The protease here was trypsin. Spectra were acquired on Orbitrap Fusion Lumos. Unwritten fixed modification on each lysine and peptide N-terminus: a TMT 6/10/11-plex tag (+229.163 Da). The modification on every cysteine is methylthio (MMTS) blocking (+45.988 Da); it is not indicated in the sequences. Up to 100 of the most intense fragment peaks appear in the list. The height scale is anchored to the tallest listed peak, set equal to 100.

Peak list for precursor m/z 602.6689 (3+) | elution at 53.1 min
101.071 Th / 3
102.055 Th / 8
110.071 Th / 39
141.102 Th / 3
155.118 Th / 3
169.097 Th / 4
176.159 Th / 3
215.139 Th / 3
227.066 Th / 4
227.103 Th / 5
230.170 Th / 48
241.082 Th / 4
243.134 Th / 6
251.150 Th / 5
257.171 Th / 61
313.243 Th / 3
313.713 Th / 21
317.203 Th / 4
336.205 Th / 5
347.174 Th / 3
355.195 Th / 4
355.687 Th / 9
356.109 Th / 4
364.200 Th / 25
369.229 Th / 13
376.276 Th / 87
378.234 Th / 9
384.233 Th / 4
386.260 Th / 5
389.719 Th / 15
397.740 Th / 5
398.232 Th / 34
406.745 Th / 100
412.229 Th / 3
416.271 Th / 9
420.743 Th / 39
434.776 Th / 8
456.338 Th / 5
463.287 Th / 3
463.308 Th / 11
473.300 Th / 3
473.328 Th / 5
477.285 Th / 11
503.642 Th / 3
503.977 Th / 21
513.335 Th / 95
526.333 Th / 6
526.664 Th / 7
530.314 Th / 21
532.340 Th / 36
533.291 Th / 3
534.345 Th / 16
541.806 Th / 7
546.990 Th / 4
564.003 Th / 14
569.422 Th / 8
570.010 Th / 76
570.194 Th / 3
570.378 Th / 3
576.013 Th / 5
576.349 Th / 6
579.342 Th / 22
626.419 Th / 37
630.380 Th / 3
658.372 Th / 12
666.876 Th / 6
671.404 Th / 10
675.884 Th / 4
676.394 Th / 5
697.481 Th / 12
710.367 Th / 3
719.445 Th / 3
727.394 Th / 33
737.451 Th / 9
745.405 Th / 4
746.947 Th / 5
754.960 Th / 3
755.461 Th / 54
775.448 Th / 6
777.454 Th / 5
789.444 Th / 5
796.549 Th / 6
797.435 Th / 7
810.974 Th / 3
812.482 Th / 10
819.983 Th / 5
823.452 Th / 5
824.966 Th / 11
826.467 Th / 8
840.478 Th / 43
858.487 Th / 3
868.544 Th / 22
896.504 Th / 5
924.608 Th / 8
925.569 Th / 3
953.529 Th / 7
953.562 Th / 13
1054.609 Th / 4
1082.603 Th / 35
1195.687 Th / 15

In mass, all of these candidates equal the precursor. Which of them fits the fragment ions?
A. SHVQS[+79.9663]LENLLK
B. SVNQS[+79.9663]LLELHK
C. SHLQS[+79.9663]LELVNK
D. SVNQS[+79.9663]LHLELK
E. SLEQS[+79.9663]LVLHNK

Selected: B, SVNQS[+79.9663]LLELHK. Ion types: b and y; matched: 3 for A, 14 for B, 3 for C, 8 for D and 3 for E.

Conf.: 99%
Ions assigned: y2 = 513.335, y1 = 376.276, precursor-98^3+ = 570.010, y2^2+ = 257.171, y4 = 755.461, tag ion = 230.170, b6-98 = 840.478, immonium H = 110.071, y3 = 626.419, b8-98 = 1082.603, b5-98 = 727.394, y5 = 868.544, b3 = 530.314, y3^2+ = 313.713, b9-98 = 1195.687, y4-18^2+ = 369.229, b7-98 = 953.562, b4 = 658.372, y4^2+ = 378.234, y4-18 = 737.451, b2 = 416.271, y5^2+ = 434.776, immonium E = 102.055, internal LE = 243.134, b10-98^2+ = 666.876, internal LH = 251.150, y10^2+ = 745.405, b1 = 317.203, internal LE-28 = 215.139, immonium Q = 101.071, a4 = 630.380